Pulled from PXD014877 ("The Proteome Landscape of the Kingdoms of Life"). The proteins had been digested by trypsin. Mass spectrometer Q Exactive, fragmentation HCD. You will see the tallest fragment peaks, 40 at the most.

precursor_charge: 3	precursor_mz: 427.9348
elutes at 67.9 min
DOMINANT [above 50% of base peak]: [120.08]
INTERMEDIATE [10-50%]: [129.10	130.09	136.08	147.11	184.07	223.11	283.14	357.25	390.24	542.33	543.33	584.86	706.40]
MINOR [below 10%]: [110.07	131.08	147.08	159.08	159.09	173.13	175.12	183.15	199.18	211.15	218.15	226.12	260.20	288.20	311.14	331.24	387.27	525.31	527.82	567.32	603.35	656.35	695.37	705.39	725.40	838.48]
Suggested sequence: IPQNK[+57.0215]SIILAK
Est. probability: 0.70
Could also be: something unlisted (confidence 0.30)
Identified fragments:
mz,ion
129.10,y1-H2O
130.09,y1-NH3
147.11,y1
183.15,a2
211.15,b2
218.15,y2
331.24,y3
390.24,y10(3+)
527.82,y9-NH3(2+)
584.86,y10(2+)
725.40,b6
838.48,b7